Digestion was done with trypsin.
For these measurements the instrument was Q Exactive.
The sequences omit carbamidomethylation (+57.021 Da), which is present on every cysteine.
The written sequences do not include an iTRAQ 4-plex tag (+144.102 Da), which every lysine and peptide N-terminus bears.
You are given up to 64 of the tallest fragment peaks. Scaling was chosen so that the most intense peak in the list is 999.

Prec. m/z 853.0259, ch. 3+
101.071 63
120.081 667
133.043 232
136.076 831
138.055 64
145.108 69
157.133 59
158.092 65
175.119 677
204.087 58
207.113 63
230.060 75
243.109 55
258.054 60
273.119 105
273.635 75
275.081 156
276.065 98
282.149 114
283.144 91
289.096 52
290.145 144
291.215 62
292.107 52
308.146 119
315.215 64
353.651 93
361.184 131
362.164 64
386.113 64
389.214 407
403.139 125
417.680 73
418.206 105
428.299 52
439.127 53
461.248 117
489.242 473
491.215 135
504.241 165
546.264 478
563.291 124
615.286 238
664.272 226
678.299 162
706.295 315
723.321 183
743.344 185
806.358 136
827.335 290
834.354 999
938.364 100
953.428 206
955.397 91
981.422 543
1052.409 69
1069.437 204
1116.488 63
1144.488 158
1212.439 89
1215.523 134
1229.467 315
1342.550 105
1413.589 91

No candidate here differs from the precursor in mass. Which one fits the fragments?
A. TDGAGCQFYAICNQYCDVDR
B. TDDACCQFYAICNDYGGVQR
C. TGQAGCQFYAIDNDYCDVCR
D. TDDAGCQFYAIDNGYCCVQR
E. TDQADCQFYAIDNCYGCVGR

A

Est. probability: 99%
Peaks accounted for: b7+ (834.354), imm(Y) (136.076), y1+ (175.119), imm(F) (120.081), b8+ (981.422), b5+ (546.264), b4+ (489.242), y3+ (389.214), b6+ (706.295), y9+ (1229.467), y6+ (827.335), imm(C(cam)) (133.043), y5+ (664.272), a8+ (953.428), y8+ (1069.437), y4+ (504.241), a6+ (678.299), b9+ (1144.488), int CN (275.081), y2+ (290.145), a7+ (806.358), b10+ (1215.523), b2+ (361.184), int CNQ (403.139), a4+ (461.248), y10+ (1342.550), b3+ (418.206), y2-NH3+ (273.119), y7-NH3+ (938.364), int CD (276.065), y11+ (1413.589), y7+ (955.397), y9-NH3+ (1212.439), y8-NH3+ (1052.409), tag ion (145.108), y1-NH3+ (158.092), a9+ (1116.488), imm(Q) (101.071), int NQ (243.109), int YCD (439.127), int CQ (289.096)